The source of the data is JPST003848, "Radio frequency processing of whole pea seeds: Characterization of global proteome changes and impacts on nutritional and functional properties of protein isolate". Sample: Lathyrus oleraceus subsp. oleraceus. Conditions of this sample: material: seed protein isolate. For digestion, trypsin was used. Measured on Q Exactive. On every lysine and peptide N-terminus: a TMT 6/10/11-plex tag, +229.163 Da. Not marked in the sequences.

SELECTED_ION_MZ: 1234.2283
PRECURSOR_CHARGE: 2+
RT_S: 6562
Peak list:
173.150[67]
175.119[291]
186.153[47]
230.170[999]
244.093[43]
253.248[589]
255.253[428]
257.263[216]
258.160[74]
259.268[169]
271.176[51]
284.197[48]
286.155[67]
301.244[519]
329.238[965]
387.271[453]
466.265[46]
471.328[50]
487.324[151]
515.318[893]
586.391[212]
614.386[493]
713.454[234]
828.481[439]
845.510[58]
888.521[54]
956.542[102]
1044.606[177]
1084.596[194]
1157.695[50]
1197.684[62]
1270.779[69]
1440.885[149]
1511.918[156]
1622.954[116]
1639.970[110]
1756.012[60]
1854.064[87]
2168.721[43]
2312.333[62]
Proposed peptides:
- VWVVDQAGLLIGVVSLSDVIR | almost certain
Calculated monoisotopic mass: 2466.4413 Da
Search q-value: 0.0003
Protein match: CBS domain-containing protein (KIW84_058323, A0A9D4X4N2)
Residues: 355-375
Organism: Pisum sativum
Precursor neutral mass: 2466.442 Da
Residues whose order the peaks leave open: G12-V13, V14-D18, V19-I20
Ion assignments: y1 at 175.119 | y3 at 387.271 | y8 at 888.521 | y10 at 1044.606 | y11 at 1157.695 | y12 at 1270.779 | y14 at 1440.885 | y15 at 1511.918 | y16 at 1639.970 | y18 at 1854.064 | b1 at 329.238 | b2 at 515.318 | b3 at 614.386 | b4 at 713.454 | b5 at 828.481 | b6 at 956.542 | b8 at 1084.596 | b9 at 1197.684 | y2-17 at 271.176 | y16-17 at 1622.954 | a1 at 301.244 | a2 at 487.324 | a3 at 586.391 | internal-DQ at 244.093 | internal-WV-28 at 258.160 | internal-GLL at 284.197 | internal-WV at 286.155 | whole tag at 230.170